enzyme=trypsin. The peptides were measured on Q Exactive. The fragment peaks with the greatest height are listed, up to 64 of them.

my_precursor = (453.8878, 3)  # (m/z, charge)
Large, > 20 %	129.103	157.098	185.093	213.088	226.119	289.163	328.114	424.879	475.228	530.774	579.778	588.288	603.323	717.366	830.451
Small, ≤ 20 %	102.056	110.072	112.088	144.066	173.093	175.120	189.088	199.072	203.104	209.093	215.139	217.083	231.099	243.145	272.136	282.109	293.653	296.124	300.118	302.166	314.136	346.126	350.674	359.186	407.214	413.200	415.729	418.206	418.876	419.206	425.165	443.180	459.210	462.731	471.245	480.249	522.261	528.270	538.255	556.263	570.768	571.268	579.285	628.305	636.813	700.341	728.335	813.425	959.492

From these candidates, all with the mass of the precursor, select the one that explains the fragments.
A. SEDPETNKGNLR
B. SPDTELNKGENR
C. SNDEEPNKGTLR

SPDTELNKGENR, candidate B.

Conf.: very strong
Identified fragments: E immonium = 102.056, R-NH3 immonium = 112.088, a(2) = 157.098, y(1) = 175.120, b(2) = 185.093, internal DT-CO = 189.088, internal DT-H2O = 199.072, internal TE-CO = 203.104, internal PD = 213.088, internal DT = 217.083, internal TE = 231.099, internal NK = 243.145, y(2)-NH3 = 272.136, b(3)-H2O = 282.109, y(2) = 289.163, y(5)-NH3(2+) = 293.653, internal PDT-H2O = 296.124, b(3) = 300.118, y(5)(2+) = 302.166, internal PDT = 314.136, internal DTE-H2O = 328.114, internal DTE = 346.126, y(6)-NH3(2+) = 350.674, y(6)(2+) = 359.186, y(7)-NH3(2+) = 407.214, y(7)(2+) = 415.729, y(3) = 418.206, y(11)(3+) = 424.879, internal PDTE = 443.180, internal DTEL = 459.210, b(9)-H2O(2+) = 462.731, y(8)-H2O(2+) = 471.245, y(4) = 475.228, y(8)(2+) = 480.249, y(9)-NH3(2+) = 522.261, y(9)(2+) = 530.774, internal PDTEL = 556.263, y(10)-H2O(2+) = 579.285, y(10)-NH3(2+) = 579.778, y(10)(2+) = 588.288, y(5) = 603.323, y(11)-NH3(2+) = 628.305, y(11)(2+) = 636.813, y(6)-NH3 = 700.341, y(6) = 717.366, y(7)-NH3 = 813.425, y(7) = 830.451, y(8) = 959.492